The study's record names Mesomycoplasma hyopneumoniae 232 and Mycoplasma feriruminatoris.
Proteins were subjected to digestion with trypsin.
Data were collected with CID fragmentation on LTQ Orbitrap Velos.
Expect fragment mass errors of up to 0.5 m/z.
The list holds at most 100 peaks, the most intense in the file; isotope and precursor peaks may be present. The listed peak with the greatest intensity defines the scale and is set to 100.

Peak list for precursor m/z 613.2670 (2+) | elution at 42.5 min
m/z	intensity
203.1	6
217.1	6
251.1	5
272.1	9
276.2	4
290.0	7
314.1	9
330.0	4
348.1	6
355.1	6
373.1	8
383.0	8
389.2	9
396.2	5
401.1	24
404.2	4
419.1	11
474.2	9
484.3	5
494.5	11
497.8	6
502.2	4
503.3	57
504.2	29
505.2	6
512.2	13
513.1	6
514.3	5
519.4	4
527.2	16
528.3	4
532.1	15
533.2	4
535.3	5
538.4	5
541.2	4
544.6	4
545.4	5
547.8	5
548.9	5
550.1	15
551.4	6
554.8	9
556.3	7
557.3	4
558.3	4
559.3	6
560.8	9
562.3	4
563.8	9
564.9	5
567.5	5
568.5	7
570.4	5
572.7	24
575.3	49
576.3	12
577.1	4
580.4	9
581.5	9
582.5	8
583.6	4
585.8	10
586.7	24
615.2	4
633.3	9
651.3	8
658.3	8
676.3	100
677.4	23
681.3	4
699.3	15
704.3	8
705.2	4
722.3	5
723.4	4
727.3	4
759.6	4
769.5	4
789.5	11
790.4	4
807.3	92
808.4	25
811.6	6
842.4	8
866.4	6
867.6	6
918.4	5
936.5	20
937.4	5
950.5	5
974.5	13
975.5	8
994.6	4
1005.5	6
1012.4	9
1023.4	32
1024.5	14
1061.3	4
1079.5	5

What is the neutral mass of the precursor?
1224.519 Da, obtained as 2 × (m/z − 1.00728).

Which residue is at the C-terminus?
It is lysine (K).

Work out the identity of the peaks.
- 276.2: y_2 +EK
- 389.2: y_3 +L
- 504.2: y_4 +D
- 575.3: y_5 +A
- 676.3: y_6 +T
- 807.3: y_7 +M
- 936.5: y_8 +E
- 1023.4: y_9 +S
- 512.2: y_9++
- 203.1: b_2 +SD
- 419.1: b_4 +SE
- 550.1: b_5 +M
- 651.3: b_6 +T
- 722.3: b_7 +A
- 1079.5: b_10 +DLE
- 658.3: y_6-H2O
- 918.4: y_8-H2O
- 503.3: y_9-H2O++
- 272.1: b_3-H2O
- 401.1: b_4-H2O
- 532.1: b_5-H2O
- 633.3: b_6-H2O
- 704.3: b_7-H2O
- 1061.3: b_10-H2O
- 505.2: y_4 isotope
- 533.2: b_5-H2O isotope
- 576.3: y_5 isotope
- 677.4: y_6 isotope
- 705.2: b_7-H2O isotope
- 808.4: y_7 isotope
- 937.4: y_8 isotope
- 1024.5: y_9 isotope

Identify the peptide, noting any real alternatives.
SDSEMTADLEK
Reliability: 0.99